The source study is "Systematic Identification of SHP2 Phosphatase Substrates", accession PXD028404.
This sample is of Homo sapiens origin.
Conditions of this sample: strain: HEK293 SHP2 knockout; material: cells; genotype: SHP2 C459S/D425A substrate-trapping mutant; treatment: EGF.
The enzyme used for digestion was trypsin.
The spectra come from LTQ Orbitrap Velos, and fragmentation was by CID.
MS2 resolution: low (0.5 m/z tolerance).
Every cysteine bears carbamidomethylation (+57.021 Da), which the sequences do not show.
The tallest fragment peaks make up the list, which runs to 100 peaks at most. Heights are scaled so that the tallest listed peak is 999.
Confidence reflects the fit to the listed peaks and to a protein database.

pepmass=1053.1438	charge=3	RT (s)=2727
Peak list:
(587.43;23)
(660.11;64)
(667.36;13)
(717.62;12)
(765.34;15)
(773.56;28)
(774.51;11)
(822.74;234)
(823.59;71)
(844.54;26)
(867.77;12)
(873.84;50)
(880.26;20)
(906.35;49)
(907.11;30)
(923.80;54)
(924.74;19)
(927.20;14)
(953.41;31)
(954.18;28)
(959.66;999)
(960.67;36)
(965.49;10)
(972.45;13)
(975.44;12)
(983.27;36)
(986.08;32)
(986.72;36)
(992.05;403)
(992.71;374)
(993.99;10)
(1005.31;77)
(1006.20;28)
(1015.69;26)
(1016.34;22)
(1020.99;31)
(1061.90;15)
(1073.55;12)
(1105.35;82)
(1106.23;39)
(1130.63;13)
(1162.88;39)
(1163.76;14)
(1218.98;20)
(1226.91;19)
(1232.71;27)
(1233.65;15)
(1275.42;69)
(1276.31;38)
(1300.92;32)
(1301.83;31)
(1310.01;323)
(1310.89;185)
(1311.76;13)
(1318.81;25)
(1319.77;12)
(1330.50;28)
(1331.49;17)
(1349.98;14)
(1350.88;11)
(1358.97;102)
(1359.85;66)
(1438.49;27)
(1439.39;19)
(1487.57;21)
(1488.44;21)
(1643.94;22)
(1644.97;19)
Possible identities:
  IAPCPS[Phospho]QDSLYSDPLDSTSAQAGEGVQRK, probability 75%
  IAPCPSQDS[Phospho]LYSDPLDSTSAQAGEGVQRK, probability 15%
  IAPCPSQDSLY[Phospho]SDPLDSTSAQAGEGVQRK, probability 5%
The fragments leave the site open.
Assignments for the first candidate:
- 587.43: y5
- 773.56: y7 +GE
- 844.54: y8 +A
- 1318.81: y13
- 1643.94: y16 +PLD
- 822.74: y16++
- 923.80: y18++ +SD
- 1105.35: y21++ +SLY
- 1162.88: y22++ +D
- 1310.01: y24++ +S[Phospho]Q
- 1358.97: y25++ +P
- 959.66: y26+++ +C
- 992.05: y27+++ +P
- 774.51: y7 13C
- 1319.77: y13 13C
- 1644.97: y16 13C